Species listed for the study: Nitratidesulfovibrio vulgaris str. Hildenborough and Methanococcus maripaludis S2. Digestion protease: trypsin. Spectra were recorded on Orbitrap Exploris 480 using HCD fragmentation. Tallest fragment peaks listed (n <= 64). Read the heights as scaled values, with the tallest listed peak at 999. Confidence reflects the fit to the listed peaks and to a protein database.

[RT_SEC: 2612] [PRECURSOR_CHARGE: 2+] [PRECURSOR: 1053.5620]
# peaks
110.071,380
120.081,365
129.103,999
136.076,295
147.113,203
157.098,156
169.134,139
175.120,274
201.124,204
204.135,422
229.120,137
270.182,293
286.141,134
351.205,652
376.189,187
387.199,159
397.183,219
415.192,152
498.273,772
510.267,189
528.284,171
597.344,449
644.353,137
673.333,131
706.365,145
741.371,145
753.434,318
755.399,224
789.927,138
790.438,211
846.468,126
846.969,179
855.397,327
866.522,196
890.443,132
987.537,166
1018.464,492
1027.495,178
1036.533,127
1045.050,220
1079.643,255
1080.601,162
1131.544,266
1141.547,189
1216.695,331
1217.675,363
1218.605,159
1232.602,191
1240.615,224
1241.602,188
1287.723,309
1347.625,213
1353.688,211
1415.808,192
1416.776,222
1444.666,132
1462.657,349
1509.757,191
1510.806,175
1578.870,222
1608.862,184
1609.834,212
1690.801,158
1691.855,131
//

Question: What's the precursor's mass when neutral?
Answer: The expression (m/z − 1.00728) × 2 evaluates to 2105.109 Da.

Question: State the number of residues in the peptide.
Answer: Length: 21 residues.

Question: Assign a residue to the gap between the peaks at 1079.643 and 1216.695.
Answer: It works out to 137.052, which fits histidine (H) (residue mass 137.059).

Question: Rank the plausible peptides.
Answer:
1. GGGGSVLYQAHNVLGVVFFGK (prob. 99%)

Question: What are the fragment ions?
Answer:
* 129.103 = y(1)-H2O
* 498.273 = y(4)
* 351.205 = y(3)
* 597.344 = y(5)
* 204.135 = y(2)
* 110.071 = Imm-H
* 120.081 = Imm-F
* 1216.695 = y(11)
* 753.434 = y(7)
* 1287.723 = y(12)
* 136.076 = Imm-Y
* 270.182 = int VLG
* 1079.643 = y(10)
* 755.399 = b(16)^2
* 1240.615 = b(13)
* 1578.870 = y(14)
* 1045.050 = precursor-NH3^2
* 397.183 = b(6)-H2O
* 1353.688 = b(14)
* 147.113 = y(1)
* 866.522 = y(8)
* 1415.808 = y(13)
* 1509.757 = b(16)
* 1141.547 = b(12)
* 510.267 = b(7)-H2O
* 1608.862 = b(17)
* 846.969 = y(15)^2 13C
* 1027.495 = b(11)
* 528.284 = b(7)
* 987.537 = y(19)-H2O^2
* 387.199 = a(6)
* 157.098 = int GV
* 415.192 = b(6)
* 789.927 = y(14)^2
* 644.353 = y(12)^2
* 890.443 = b(10)
* 673.333 = b(8)-H2O
* 846.468 = y(15)^2

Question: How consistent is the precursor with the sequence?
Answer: The m/z should be 1053.5602 in theory, so the error is +1.7 ppm.

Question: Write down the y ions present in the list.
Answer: y1, y2, y3, y4, y5, y7, y8, y10, y11, y12, y13, y14 and y15.